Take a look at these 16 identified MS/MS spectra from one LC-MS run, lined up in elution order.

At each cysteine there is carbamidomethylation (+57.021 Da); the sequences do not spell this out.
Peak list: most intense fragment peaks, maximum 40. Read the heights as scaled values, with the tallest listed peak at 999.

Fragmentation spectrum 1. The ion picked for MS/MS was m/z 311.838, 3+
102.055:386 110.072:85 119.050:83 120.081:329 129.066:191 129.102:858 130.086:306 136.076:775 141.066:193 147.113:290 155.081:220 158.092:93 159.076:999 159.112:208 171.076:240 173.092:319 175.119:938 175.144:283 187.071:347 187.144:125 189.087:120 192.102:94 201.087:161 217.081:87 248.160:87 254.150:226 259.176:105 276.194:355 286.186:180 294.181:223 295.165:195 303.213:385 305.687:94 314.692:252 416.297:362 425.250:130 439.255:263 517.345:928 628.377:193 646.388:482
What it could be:
  TDAETLKR	0.99
Formula: C38H68N12O15 | Backbone bonds with an ion: 6 of 7
Identified fragments:
102.055 imm E
158.092 y1-NH3
175.119 y1
189.087 a2
217.081 b2
259.176 y4++
286.186 y2-NH3
303.213 y2
314.692 y5-H2O++
416.297 y3
517.345 y4
628.377 y5-H2O
646.388 y5

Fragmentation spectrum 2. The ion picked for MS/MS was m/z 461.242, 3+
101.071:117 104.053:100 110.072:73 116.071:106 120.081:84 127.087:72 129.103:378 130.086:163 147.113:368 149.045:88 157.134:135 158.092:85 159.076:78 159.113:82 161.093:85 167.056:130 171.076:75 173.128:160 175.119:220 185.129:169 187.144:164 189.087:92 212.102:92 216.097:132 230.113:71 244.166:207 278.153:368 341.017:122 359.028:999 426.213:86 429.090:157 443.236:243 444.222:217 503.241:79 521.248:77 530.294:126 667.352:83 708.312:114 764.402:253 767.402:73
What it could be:
  LSTSQTPHGQTPK	0.90
Formula: C58H96N18O21 | Backbone bonds with an ion: 5 of 12 | Species: Drosophila melanogaster
Identified fragments:
101.071 imm Q
110.072 imm H
129.103 y1-H2O
130.086 y1-NH3
147.113 y1
173.128 a2
244.166 y2
521.248 internal PHGQT
530.294 y5
667.352 y6
764.402 y7

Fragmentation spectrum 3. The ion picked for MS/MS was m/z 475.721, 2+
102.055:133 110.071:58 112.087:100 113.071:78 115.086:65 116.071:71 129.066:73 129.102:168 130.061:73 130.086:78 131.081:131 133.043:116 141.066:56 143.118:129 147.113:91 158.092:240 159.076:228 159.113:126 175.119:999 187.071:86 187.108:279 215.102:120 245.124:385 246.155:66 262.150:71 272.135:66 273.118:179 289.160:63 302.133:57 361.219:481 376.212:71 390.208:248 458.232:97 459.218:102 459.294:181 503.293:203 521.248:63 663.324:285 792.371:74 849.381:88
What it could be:
  TGECLTNR	0.99
Formula: C36H63N13O15S | Backbone bonds with an ion: 7 of 7 | Species: Drosophila melanogaster
Identified fragments:
102.055 imm E
112.087 imm R-NH3
131.081 a2
133.043 imm C(cam)
141.066 b2-H2O
158.092 y1-NH3
159.076 b2
175.119 y1
187.071 internal GE
272.135 y2-NH3
289.160 y2
390.208 y3
503.293 y4
663.324 y5
792.371 y6
849.381 y7

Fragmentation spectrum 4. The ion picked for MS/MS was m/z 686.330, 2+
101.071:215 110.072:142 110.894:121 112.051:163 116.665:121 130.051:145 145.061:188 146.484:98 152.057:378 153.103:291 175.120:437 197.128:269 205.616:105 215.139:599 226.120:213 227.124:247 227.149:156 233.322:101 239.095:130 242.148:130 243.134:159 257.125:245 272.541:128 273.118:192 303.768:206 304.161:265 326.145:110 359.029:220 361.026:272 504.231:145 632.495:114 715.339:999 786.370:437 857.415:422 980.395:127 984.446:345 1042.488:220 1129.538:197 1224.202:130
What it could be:
  ELSGQAAPQGEER	0.99
Formula: C55H90N18O23 | Backbone bonds with an ion: 7 of 12 | Species: Drosophila melanogaster
Identified fragments:
101.071 imm Q
145.061 internal SG
175.120 y1
215.139 a2
226.120 internal PQ
243.134 b2
257.125 internal GQA
273.118 internal SGQ
304.161 y2
715.339 y6
786.370 y7
857.415 y8
1042.488 y10
1129.538 y11

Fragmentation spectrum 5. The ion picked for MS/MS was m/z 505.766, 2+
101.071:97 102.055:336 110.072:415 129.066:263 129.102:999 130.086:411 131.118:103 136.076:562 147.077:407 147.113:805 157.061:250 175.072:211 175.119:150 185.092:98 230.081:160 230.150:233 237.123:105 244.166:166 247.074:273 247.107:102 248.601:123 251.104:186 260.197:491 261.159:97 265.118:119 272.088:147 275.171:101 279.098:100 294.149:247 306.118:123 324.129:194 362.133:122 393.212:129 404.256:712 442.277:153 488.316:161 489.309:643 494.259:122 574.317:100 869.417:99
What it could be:
  GEHLVAEGAK	0.90
Formula: C43H71N13O15 | Backbone bonds with an ion: 4 of 9 | Species: Drosophila melanogaster
Identified fragments:
102.055 imm E
110.072 imm H
129.102 y1-H2O
130.086 y1-NH3
147.113 y1
275.171 y3
306.118 b3-H2O
324.129 b3
574.317 y6

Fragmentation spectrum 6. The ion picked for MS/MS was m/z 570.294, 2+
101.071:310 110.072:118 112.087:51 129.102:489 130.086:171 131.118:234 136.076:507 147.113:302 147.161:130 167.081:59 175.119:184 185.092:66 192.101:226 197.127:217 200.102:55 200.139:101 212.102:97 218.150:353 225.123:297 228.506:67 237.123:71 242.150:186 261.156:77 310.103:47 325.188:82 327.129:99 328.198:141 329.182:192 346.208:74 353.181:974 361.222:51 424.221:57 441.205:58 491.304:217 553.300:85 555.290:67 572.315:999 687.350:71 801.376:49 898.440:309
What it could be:
  IQPNDPNSVR	0.99
Formula: C47H78N16O17 | Backbone bonds with an ion: 5 of 9 | Species: Drosophila melanogaster
Identified fragments:
101.071 imm Q
112.087 imm R-NH3
175.119 y1
225.123 b2-NH3
242.150 b2
327.129 internal PND
361.222 y3
441.205 y8-NH3++
555.290 y5-NH3
572.315 y5
687.350 y6
898.440 y8

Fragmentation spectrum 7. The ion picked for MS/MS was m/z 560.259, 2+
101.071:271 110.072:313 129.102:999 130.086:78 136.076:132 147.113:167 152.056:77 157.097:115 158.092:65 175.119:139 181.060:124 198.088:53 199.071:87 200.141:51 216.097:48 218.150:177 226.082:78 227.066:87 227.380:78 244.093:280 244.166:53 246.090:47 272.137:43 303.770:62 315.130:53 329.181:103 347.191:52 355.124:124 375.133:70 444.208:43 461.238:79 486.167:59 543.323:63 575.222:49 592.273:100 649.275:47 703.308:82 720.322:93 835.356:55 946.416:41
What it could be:
  GVQDQMNEAK	0.99
Formula: C44H74N14O18S | Backbone bonds with an ion: 8 of 9 | Species: Drosophila melanogaster
Identified fragments:
101.071 imm Q
129.102 a2
130.086 y1-NH3
147.113 y1
157.097 b2
200.141 y2-H2O
216.097 internal QD-CO
218.150 y2
244.093 internal QD
246.090 internal MN
315.130 internal NEA
329.181 y3-H2O
347.191 y3
375.133 internal DQM
444.208 y4-NH3
461.238 y4
592.273 y5
703.308 y6-NH3
720.322 y6
835.356 y7

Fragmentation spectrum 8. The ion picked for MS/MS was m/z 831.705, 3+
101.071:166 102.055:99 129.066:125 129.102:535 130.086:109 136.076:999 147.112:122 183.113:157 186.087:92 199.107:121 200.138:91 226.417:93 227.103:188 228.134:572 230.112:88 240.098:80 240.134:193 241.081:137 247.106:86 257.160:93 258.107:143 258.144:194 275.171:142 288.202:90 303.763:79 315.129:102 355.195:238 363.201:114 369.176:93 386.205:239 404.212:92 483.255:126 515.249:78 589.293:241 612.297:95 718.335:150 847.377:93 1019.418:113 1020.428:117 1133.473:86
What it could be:
  AGVYPEKQETQENGDEEGQEQK	0.90
Formula: C102H157N29O44 | Backbone bonds with an ion: 10 of 21 | Species: Drosophila melanogaster
Identified fragments:
101.071 a2
102.055 imm E
129.066 b2
129.102 y1-H2O
130.086 y1-NH3
136.076 imm Y
147.112 y1
186.087 internal GQ
199.107 internal PE-CO
200.138 a3
227.103 internal PE
228.134 b3
230.112 internal TQ
240.098 internal QE-H2O
257.160 y2-H2O
258.107 internal QE
258.144 y2-NH3
275.171 y2
315.129 internal EGQ
355.195 internal PEK
386.205 y3-H2O
404.212 y3
483.255 internal PEKQ
515.249 y4-NH3
589.293 y5
612.297 internal PEKQE
718.335 y6
847.377 y7
1019.418 y9
1020.428 y9 isotope
1133.473 y10

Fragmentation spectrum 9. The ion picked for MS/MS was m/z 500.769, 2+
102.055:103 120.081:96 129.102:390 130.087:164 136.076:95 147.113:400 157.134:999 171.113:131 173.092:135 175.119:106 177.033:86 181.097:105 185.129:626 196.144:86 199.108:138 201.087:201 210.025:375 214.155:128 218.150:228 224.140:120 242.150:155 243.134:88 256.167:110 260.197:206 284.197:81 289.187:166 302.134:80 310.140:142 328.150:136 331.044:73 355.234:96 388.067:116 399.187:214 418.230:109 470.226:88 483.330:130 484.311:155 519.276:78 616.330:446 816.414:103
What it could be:
  ALAEPTEAAK	0.99
Formula: C43H73N11O16 | Backbone bonds with an ion: 8 of 9 | Species: Drosophila melanogaster
Identified fragments:
102.055 imm E
129.102 y1-H2O
130.087 y1-NH3
147.113 y1
157.134 a2
171.113 internal PT-CO
173.092 internal AE-CO
181.097 internal PT-H2O
185.129 b2
199.108 internal PT
201.087 internal AE
218.150 y2
256.167 b3
289.187 y3
302.134 internal TEA
310.140 internal EPT-H2O
328.150 internal EPT
399.187 internal AEPT
418.230 y4
470.226 internal PTEAA
519.276 y5
616.330 y6
816.414 y8

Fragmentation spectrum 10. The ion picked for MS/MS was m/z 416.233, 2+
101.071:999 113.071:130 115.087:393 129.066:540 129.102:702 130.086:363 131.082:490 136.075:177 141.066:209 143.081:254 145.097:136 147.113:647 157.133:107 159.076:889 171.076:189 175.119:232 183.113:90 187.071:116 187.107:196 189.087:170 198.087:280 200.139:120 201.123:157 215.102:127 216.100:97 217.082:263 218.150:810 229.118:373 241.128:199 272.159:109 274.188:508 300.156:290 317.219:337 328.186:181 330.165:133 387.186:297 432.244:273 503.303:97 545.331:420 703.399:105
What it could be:
  GASALDVAK	0.99
Formula: C35H62N10O13 | Backbone bonds with an ion: 7 of 8 | Species: Drosophila melanogaster
Identified fragments:
101.071 a2
129.066 b2
129.102 y1-H2O
130.086 y1-NH3
131.082 internal AS-CO
141.066 internal AS-H2O
147.113 y1
159.076 internal AS
187.107 internal DV-CO
198.087 b3-H2O
200.139 y2-H2O
201.123 y2-NH3
215.102 internal DV
216.100 b3
218.150 y2
229.118 internal LD
272.159 internal SAL
300.156 internal ALD
317.219 y3
328.186 internal LDV
387.186 internal SALD
432.244 y4
545.331 y5
703.399 y7

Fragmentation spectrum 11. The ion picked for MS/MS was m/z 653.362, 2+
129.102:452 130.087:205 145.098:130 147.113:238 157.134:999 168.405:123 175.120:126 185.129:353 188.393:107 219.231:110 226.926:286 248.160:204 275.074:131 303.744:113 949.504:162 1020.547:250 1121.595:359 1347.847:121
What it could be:
  AITAADRPYVTK	0.90
Formula: C58H96N16O18 | Backbone bonds with an ion: 5 of 11 | Species: Drosophila melanogaster
Identified fragments:
129.102 y1-H2O
130.087 y1-NH3
147.113 y1
157.134 a2
185.129 b2
248.160 y2
949.504 y8
1020.547 y9
1121.595 y10

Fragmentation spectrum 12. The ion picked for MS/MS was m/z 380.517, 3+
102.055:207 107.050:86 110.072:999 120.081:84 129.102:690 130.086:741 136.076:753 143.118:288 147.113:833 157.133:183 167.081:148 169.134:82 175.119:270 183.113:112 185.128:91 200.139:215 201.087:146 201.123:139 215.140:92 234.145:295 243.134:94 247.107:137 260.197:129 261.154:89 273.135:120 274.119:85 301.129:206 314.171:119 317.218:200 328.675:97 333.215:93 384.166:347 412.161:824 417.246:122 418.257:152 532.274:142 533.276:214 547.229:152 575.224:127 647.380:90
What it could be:
  EYHYETGIK	0.90
Formula: C52H74N12O17 | Backbone bonds with an ion: 3 of 8 | Species: Drosophila melanogaster
Identified fragments:
102.055 a1
110.072 imm H
129.102 y1-H2O
130.086 y1-NH3
136.076 imm Y
147.113 y1
201.123 y4-NH3++
260.197 y2
273.135 internal YH-CO
301.129 internal YH
317.218 y3
412.161 b6++
575.224 b4-H2O

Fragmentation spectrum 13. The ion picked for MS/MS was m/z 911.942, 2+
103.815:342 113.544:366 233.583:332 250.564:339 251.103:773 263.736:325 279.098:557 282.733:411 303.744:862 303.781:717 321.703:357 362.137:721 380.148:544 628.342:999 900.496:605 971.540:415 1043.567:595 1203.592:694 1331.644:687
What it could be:
  DYTLQCAASGKPSPTAR	0.90
Formula: C76H123N23O27S | Backbone bonds with an ion: 5 of 16 | Species: Drosophila melanogaster
Identified fragments:
251.103 a2
279.098 b2
362.137 b3-H2O
380.148 b3
628.342 y6
900.496 y9
971.540 y10

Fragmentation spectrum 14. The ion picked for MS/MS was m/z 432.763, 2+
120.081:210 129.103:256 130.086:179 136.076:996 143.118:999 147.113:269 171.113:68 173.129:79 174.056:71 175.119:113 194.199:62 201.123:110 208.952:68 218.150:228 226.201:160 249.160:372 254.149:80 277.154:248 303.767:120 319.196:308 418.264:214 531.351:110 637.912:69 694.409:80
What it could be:
  GIYIVTAK	0.99
Formula: C41H69N9O11 | Backbone bonds with an ion: 6 of 7 | Species: Drosophila melanogaster
Identified fragments:
129.103 y1-H2O
130.086 y1-NH3
136.076 imm Y
143.118 a2
147.113 y1
171.113 b2
201.123 y2-NH3
218.150 y2
249.160 internal IY-CO
277.154 internal IY
319.196 y3
418.264 y4
531.351 y5
694.409 y6

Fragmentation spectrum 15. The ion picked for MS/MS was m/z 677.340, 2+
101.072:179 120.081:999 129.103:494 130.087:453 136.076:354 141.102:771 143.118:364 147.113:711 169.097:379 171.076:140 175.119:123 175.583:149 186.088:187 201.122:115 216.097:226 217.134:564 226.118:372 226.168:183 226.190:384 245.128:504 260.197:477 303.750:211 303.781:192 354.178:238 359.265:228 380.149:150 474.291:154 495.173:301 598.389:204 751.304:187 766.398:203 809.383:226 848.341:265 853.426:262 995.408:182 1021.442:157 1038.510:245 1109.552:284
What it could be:
  FPAGQSYEDVLK	0.99
Formula: C62H92N14O20 | Backbone bonds with an ion: 8 of 11 | Species: Drosophila melanogaster
Identified fragments:
101.072 imm Q
120.081 imm F
129.103 y1-H2O
130.087 y1-NH3
136.076 imm Y
141.102 internal PA-CO
147.113 y1
169.097 internal PA
186.088 internal GQ
216.097 internal QS
217.134 a2
226.118 internal PAG
245.128 b2
260.197 y2
354.178 internal PAGQ
359.265 y3
474.291 y4
495.173 internal SYED
766.398 y6
853.426 y7
995.408 b9
1038.510 y9
1109.552 y10

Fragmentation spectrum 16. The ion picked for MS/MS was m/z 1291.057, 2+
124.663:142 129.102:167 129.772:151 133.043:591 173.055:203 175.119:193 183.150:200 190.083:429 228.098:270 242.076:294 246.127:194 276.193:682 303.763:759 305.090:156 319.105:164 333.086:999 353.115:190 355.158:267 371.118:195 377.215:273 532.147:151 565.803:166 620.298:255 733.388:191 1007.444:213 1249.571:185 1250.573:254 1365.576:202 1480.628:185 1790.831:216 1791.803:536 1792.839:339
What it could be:
  DGCIESEPLTDDELNCLNETTR	0.90
Formula: C102H165N29O45S2 | Backbone bonds with an ion: 9 of 21 | Species: Drosophila melanogaster
Identified fragments:
133.043 imm C(cam)
173.055 b2
175.119 y1
305.090 a3
333.086 b3
377.215 y3
620.298 y5
733.388 y6
1007.444 y8
1249.571 y10
1250.573 y10 isotope
1790.831 y15

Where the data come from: The specimen is from Drosophila melanogaster. The study asks how Drosophila Neuroligin 2 (DNlg2) controls F-actin assembly at the neuromuscular junction. Mass spectrometry was used to find DNlg2-interacting proteins. One experiment used GFP-Trap pull-down of EGFP-tagged DNlg2 against a GFP-only control. The other used GST pull-downs of the extracellular and intracellular DNlg2 fragments incubated with adult fly head lysate. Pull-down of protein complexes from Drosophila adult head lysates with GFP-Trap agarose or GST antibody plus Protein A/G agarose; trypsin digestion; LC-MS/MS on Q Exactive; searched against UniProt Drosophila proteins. For digestion, trypsin was used. Acquisition details: instrument Q Exactive, fragmentation HCD.